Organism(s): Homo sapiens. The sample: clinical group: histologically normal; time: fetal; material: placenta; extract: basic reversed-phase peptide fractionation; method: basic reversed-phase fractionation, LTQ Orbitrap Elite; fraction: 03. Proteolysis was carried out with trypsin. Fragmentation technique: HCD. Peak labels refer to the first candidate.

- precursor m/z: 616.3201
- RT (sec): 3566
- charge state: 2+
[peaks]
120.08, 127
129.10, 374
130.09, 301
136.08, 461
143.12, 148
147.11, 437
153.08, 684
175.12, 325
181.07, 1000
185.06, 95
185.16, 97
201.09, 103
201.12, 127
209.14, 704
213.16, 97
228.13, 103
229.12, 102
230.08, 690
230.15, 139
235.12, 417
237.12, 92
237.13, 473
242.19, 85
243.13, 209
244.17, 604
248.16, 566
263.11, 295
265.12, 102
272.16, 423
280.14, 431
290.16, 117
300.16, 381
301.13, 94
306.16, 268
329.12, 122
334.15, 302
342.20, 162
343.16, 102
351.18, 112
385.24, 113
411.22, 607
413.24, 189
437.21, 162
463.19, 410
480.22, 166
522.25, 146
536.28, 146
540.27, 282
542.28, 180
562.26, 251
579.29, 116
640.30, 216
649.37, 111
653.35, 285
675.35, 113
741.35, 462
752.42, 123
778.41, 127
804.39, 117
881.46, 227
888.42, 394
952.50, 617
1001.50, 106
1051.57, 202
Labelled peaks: 147.11 [y1+ +K]; 248.16 [y2+ +T]; 411.22 [y3+ +Y]; 540.27 [y4+ +E]; 653.35 [y5+ +L]; 752.42 [y6+ +V]; 881.46 [y7+ +E]; 952.50 [y8+ +A]; 1051.57 [y9+ +V]; 181.07 [b1+ +(carb)-H]; 280.14 [b2+ +V]; 351.18 [b3+ +A]; 480.22 [b4+ +E]; 579.29 [b5+ +V]; 129.10 [y1-H2O+]; 130.09 [y1-NH3+]; 230.15 [y2-H2O+]; 522.25 [y4-H2O+]; 153.08 [a1+]; 300.16 [int. VAE]; 342.20 [int. EVL]; 413.24 [int. AEVL]; 136.08 [Imm-Y]
Assignment: (carb)-HVAEVLEYTK - confident
Modified residues: carbamylation on the N-terminus | Formula: C55H86N14O18 | Monoisotopic mass: 1230.6245 Da | Mass error: +1.0 ppm | Matched intensity: 46% | Taxon: Homo sapiens | Order taken from the database: none